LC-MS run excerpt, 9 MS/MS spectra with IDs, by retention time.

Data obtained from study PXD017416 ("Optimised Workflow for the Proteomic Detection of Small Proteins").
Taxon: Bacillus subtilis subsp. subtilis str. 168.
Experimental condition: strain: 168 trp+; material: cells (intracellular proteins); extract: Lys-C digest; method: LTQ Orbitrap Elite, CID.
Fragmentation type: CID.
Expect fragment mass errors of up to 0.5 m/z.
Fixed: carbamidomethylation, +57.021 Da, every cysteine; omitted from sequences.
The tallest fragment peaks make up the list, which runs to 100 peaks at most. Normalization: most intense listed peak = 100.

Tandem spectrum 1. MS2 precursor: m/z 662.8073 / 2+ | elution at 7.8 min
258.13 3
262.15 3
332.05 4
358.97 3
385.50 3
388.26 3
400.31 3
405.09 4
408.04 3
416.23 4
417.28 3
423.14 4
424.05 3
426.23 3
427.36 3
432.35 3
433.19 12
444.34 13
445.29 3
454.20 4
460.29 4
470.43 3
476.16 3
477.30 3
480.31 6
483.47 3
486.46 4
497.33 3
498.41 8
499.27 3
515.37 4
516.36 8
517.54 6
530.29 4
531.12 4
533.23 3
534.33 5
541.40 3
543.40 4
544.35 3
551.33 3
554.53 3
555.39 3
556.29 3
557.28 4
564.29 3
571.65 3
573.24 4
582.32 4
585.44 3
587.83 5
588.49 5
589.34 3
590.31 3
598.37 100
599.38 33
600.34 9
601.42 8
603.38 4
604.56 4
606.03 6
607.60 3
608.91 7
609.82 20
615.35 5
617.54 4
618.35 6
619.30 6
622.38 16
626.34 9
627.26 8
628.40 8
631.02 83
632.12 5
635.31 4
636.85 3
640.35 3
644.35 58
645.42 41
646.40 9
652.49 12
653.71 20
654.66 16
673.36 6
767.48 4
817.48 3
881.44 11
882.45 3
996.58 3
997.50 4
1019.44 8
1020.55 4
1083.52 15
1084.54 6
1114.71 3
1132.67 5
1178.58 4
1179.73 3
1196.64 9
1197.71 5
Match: KLSDNDTQM(ox)EK
Confidence in the match: 99%
Alternatives: none
Identified fragments: 426.23: b_4-18, 444.34: b_4, 445.29: b_4 iso1, 516.36: b_9-18^2+, 534.33: y_4-17, 541.40: b_5-17, 551.33: y_4, 635.31: y_5-17, 652.49: y_5, 653.71: prec-18^2+, 673.36: b_6, 767.48: y_6, 881.44: y_7, 882.45: y_7 iso1, 1083.52: y_9, 1084.54: y_9 iso1, 1196.64: y_10, 1197.71: y_10 iso1

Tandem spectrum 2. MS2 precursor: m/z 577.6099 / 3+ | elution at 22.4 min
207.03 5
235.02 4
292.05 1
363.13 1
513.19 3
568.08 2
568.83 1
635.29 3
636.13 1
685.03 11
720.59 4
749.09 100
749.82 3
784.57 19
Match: YAGAVRSCDDIQTFK
Confidence in the match: 90%
Alternatives: none
Identified fragments: 207.03: a_2, 235.02: b_2, 292.05: b_3, 363.13: b_4, 635.29: y_10^2+, 685.03: y_11^2+, 720.59: y_12^2+, 749.09: y_13^2+, 784.57: y_14^2+

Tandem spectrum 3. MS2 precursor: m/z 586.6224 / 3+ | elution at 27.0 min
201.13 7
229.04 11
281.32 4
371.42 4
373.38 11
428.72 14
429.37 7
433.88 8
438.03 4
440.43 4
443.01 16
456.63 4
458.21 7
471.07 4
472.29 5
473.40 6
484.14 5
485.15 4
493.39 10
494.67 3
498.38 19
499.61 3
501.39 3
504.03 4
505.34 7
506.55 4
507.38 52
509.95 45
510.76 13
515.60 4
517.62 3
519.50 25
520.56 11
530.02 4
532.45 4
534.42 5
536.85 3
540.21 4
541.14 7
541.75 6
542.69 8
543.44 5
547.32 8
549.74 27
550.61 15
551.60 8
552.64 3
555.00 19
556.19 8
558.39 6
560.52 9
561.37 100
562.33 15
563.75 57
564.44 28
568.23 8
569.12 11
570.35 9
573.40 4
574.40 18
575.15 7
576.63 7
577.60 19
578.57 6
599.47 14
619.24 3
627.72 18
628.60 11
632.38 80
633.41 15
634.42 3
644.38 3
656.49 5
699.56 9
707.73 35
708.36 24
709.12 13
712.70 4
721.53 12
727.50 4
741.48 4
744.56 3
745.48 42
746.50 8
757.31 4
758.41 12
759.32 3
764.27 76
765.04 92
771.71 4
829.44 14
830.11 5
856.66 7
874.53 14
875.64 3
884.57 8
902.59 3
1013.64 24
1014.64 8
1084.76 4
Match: SQRVSYYEIAPEGMK
Confidence in the match: 99%
Alternatives: none
Identified fragments: 373.38: y_7^2+, 433.88: b_7-18^2+, 443.01: b_7^2+, 498.38: b_8-18^2+, 507.38: b_8^2+, 519.50: y_9^2+, 555.00: b_9-18^2+, 558.39: b_5, 561.37: y_5, 562.33: y_5 iso1, 563.75: b_9^2+, 599.47: b_10^2+, 632.38: y_6, 633.41: y_6 iso1, 644.38: y_11^2+, 721.53: b_6, 727.50: y_7-18, 745.48: y_7, 746.50: y_7 iso1, 874.53: y_8, 875.64: y_8 iso1, 884.57: b_7, 1013.64: b_8, 1014.64: b_8 iso1

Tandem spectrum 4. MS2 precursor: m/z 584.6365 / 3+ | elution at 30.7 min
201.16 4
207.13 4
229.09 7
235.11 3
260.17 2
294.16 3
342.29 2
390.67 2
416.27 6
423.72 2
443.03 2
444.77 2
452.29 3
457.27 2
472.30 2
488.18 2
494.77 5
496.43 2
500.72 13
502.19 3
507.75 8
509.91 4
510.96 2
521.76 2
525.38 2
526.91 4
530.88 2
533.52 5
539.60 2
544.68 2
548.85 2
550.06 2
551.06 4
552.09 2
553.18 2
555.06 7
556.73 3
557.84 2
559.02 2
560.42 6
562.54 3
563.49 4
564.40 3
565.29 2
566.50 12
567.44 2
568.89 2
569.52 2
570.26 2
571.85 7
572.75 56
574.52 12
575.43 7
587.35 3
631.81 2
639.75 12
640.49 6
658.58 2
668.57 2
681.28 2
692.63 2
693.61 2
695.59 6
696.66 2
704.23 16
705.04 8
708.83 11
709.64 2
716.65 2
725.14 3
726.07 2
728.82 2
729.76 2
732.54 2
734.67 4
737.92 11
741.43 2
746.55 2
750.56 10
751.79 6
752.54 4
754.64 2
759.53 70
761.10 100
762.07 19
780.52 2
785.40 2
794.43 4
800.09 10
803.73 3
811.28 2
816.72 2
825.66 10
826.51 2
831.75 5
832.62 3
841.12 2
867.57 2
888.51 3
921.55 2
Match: AYTTRVGDGPFPTELK
Confidence in the match: 99%
Alternatives: none
Identified fragments: 207.13: a_2, 235.11: b_2, 260.17: y_2, 500.72: b_10-18^2+ or y_14-18^3+, 574.52: b_11-18^2+, 587.35: y_5, 708.83: y_13^2+, 737.92: b_14-18^2+, 750.56: y_14-18^2+, 759.53: y_14^2+, 888.51: y_8, 921.55: b_9

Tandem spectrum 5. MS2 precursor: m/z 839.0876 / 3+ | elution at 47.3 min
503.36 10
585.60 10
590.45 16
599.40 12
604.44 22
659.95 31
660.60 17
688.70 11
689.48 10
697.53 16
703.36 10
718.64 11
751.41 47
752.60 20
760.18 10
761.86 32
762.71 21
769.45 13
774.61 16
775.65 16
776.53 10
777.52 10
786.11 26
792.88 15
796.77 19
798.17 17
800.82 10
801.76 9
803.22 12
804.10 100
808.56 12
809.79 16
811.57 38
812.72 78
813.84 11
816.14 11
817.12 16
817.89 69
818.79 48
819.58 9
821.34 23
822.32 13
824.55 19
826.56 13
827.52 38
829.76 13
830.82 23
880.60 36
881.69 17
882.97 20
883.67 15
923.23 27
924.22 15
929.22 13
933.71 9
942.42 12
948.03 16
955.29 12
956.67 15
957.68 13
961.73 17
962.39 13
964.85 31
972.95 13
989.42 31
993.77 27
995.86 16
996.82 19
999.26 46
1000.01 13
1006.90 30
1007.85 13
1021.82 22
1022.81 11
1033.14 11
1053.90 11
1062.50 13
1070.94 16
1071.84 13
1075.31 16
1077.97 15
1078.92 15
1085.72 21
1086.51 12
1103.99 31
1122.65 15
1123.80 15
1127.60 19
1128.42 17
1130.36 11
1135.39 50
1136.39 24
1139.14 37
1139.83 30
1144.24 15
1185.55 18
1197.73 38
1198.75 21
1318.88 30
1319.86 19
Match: VFVNM(ox)FGRETPVELEFTQIDK
Confidence in the match: 99%
Alternatives: none
Identified fragments: 503.36: y_4, 590.45: b_5-17 or b_10-18^2+, 599.40: b_10^2+, 604.44: y_5, 659.95: y_11^2+, 697.53: b_12^2+, 751.41: y_6, 752.60: y_6 iso1, 761.86: b_13^2+, 811.57: b_7, 880.60: y_7, 955.29: y_16^2+, 956.67: b_16^2+, 993.77: y_8, 1085.72: y_18^2+, 1122.65: y_9, 1135.39: y_19^2+, 1197.73: b_10, 1198.75: b_10 iso1, 1318.88: y_11, 1319.86: y_11 iso1

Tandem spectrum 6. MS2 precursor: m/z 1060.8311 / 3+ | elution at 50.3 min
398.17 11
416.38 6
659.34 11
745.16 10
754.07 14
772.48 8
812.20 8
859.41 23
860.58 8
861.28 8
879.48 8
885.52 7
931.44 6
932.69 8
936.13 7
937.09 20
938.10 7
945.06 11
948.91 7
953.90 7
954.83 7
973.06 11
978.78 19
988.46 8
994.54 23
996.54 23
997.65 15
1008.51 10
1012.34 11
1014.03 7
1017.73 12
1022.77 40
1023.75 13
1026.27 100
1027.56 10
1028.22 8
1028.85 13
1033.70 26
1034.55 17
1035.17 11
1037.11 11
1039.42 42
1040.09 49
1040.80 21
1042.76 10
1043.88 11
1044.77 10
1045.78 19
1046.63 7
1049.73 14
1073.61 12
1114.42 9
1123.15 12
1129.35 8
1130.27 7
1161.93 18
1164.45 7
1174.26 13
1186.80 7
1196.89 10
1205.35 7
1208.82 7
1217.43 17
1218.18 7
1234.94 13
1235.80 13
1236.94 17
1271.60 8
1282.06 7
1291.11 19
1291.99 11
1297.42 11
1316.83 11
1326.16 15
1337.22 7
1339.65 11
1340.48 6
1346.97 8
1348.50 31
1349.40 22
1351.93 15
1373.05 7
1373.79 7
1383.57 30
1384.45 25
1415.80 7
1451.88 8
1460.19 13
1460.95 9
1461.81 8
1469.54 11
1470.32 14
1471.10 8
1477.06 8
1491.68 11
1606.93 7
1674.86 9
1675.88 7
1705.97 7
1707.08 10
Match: VTGDIDFSTHPM(ox)LEDYSFLHSIAGDATPK
Confidence in the match: 98%
Alternatives: none
Identified fragments: 398.17: y_4-18, 416.38: y_4, 659.34: y_7, 754.07: y_14^2+, 772.48: y_8, 859.41: y_9, 860.58: y_9 iso1, 932.69: y_17^2+, 937.09: y_25^3+, 953.90: b_17-18^2+, 996.54: y_10, 997.65: y_10 iso1, 1012.34: b_28^3+, 1027.56: b_18-18^2+, 1073.61: b_10, 1123.15: y_20^2+, 1161.93: b_20^2+, 1205.35: b_21^2+, 1217.43: y_22^2+, 1297.42: b_23^2+, 1316.83: b_24-18^2+, 1348.50: y_24^2+, 1383.57: b_25^2+, 1460.19: b_27-18^2+, 1469.54: b_27^2+, 1674.86: b_15, 1675.88: b_15 iso1

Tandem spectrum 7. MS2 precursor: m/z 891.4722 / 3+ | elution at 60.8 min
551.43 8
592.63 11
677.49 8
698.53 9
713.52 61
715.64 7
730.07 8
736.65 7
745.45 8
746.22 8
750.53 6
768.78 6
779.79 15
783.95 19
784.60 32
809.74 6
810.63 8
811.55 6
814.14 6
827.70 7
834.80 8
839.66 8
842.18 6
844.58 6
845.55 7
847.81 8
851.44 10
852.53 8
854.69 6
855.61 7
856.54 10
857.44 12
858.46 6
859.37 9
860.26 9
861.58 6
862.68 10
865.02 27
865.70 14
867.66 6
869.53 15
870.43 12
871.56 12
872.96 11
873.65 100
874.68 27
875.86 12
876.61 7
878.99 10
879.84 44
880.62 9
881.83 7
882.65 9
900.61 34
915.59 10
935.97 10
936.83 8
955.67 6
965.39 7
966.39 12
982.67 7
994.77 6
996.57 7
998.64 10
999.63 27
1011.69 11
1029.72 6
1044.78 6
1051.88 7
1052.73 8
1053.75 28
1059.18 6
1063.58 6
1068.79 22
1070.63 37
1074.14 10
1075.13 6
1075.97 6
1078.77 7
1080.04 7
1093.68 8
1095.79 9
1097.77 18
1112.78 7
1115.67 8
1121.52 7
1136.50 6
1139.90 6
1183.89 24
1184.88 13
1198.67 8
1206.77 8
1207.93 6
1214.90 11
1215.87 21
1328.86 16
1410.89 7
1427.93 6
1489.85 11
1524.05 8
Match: ALNGMDSLLSIVQM(ox)PGGVPVATTSIGK
Confidence in the match: 90%
Alternatives: none
Identified fragments: 592.63: y_13^2+, 677.49: y_7, 730.07: y_15^2+, 745.45: b_14^2+, 779.79: y_16^2+, 856.54: y_9-17, 873.65: y_9, 874.68: y_9 iso1, 879.84: y_18^2+, 900.61: b_18^2+, 915.59: b_9, 935.97: y_19^2+, 998.64: b_20^2+, 1029.72: y_11, 1093.68: y_22^2+, 1115.67: b_11, 1489.85: b_14

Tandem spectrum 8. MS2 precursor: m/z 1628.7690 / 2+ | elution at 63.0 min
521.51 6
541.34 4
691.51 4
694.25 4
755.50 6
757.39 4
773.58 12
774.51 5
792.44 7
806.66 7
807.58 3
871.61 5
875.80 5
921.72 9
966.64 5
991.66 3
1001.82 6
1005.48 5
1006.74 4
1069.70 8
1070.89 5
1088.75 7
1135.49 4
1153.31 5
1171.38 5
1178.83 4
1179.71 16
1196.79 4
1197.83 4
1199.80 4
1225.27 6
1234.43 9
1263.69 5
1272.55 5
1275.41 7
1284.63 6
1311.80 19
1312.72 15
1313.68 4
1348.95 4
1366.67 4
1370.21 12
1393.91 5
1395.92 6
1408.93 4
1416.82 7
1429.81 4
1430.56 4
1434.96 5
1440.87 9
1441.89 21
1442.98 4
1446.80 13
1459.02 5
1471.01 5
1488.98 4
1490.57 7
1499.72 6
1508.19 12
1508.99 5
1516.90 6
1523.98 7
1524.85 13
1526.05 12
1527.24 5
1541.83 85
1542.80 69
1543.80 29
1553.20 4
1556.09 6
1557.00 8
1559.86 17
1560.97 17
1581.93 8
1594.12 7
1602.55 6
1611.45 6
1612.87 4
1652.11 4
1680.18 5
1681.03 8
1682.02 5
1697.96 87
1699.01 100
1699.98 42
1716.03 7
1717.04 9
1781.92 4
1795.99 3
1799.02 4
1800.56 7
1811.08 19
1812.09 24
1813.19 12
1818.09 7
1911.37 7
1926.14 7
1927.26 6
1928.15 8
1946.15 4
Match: EIFEGNTPLSENDIGVTEDQFDDAVNFLK
Confidence in the match: 99%
Alternatives: none
Identified fragments: 521.51: y_4, 691.51: y_6, 773.58: b_7-18, 806.66: y_7, 807.58: y_7 iso1, 871.61: b_8-17, 921.72: y_8, 1088.75: b_10, 1179.71: y_10-17, 1196.79: y_10, 1199.80: b_11-18, 1311.80: y_11, 1312.72: y_11 iso1, 1429.81: b_13-17, 1440.87: y_12, 1446.80: b_13, 1508.19: y_27^2+, 1524.85: y_13-17, 1526.05: y_13-17 iso1, 1541.83: y_13, 1542.80: y_13 iso1, 1559.86: b_14, 1560.97: b_14 iso1, 1697.96: y_15, 1699.01: b_16-17, 1699.98: b_16-17 iso1, 1716.03: b_16, 1717.04: b_16 iso1, 1799.02: b_17-18, 1811.08: y_16, 1812.09: y_16 iso1, 1926.14: y_17, 1927.26: y_17 iso1, 1946.15: b_18

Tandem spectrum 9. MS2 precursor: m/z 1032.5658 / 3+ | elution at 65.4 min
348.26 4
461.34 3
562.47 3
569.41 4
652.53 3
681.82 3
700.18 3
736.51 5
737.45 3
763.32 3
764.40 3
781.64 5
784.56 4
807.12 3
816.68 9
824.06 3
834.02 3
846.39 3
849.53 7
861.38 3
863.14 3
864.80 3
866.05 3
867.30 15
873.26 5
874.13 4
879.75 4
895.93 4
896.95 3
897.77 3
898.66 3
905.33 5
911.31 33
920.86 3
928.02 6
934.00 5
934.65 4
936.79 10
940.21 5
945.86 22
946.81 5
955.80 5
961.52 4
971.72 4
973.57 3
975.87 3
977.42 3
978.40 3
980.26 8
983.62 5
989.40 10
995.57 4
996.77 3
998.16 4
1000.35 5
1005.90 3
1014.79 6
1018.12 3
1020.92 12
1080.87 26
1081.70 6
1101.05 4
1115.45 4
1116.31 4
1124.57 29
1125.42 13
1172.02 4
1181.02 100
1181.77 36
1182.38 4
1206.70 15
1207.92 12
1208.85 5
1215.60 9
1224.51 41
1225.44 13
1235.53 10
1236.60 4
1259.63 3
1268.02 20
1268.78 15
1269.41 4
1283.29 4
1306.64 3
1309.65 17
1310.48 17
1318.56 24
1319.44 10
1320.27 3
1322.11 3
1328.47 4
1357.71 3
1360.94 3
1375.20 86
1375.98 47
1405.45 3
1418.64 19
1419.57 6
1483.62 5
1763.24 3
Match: GLDVGSVRLPLVPLTEDERLSLSSTISEL
Confidence in the match: 99%
Alternatives: none
Identified fragments: 348.26: y_3, 461.34: y_4, 562.47: y_5, 736.51: y_7, 737.45: y_7 iso1, 784.56: b_8, 816.68: b_23^3+, 824.06: b_16^2+, 849.53: y_8, 1080.87: b_20^2+, 1124.57: b_21^2+, 1181.02: b_22^2+, 1206.70: b_12, 1215.60: b_23-18^2+ or b_23-17^2+, 1224.51: b_23^2+, 1268.02: b_24^2+, 1309.65: b_25-18^2+ or b_25-17^2+, 1318.56: b_25^2+, 1375.20: b_26^2+, 1418.64: b_27^2+